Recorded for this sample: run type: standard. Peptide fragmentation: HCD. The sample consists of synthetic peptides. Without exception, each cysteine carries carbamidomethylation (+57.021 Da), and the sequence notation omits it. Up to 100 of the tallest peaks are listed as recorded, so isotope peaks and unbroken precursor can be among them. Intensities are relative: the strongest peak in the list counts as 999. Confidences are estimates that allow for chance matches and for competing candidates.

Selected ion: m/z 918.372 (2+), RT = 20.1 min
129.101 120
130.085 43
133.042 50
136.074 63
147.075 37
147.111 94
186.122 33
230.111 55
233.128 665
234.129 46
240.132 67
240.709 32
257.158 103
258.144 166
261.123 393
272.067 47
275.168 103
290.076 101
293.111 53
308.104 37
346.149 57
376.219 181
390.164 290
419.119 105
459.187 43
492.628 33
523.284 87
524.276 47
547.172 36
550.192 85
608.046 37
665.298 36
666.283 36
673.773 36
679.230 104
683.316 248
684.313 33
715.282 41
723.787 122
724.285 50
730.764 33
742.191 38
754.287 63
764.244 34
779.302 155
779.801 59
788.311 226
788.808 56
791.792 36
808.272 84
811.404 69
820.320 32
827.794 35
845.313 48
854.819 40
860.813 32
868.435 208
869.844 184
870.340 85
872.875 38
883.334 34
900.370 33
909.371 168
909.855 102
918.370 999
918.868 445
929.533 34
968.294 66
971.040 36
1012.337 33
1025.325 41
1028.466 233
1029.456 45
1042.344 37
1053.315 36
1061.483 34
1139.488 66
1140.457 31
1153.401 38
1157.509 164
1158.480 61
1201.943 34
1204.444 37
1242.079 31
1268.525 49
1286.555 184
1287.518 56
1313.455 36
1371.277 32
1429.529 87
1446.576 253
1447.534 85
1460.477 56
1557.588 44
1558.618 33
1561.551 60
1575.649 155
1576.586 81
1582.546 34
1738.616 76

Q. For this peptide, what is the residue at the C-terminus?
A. K = lysine.

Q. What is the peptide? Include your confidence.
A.
- PYECEECGKCFTQK	99%

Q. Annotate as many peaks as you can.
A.
147.111 → y1 +K
275.168 → y2 +Q
376.219 → y3 +T
523.284 → y4 +F
683.316 → y5 +C
811.404 → y6 +K
868.435 → y7 +G
1028.466 → y8 +C
1157.509 → y9 +E
1286.555 → y10 +E
1446.576 → y11 +C
723.787 → y11^2+
1575.649 → y12 +E
788.311 → y12^2+
869.844 → y13^2+ +Y
261.123 → b2 +PY
390.164 → b3 +E
550.192 → b4 +C
679.230 → b5 +E
808.272 → b6 +E
968.294 → b7 +C
1025.325 → b8 +G
1153.401 → b9 +K
1313.455 → b10 +C
730.764 → b11^2+ +F
1561.551 → b12 +T
845.313 → b13^2+ +Q
129.101 → y1-18
130.085 → y1-17
257.158 → y2-18
258.144 → y2-17
665.298 → y5-18
666.283 → y5-17
1139.488 → y9-18
1140.457 → y9-17
1268.525 → y10-18
1429.529 → y11-17
715.282 → y11-17^2+
1557.588 → y12-18
1558.618 → y12-17
779.302 → y12-18^2+
233.128 → a2
909.371 → prec-18^2+
909.855 → prec-17^2+
918.370 → prec^2+
186.122 → internal GK
230.111 → internal TQ
272.067 → internal EC-18
290.076 → internal EC
293.111 → internal YE
308.104 → internal CF
419.119 → internal ECE
133.042 → imm. C(cam)
136.074 → imm. Y
234.129 → a2 M+1
724.285 → y11^2+ M+1
779.801 → y12-18^2+ M+1
788.808 → y12^2+ M+1
870.340 → y13^2+ M+1
918.868 → prec^2+ M+1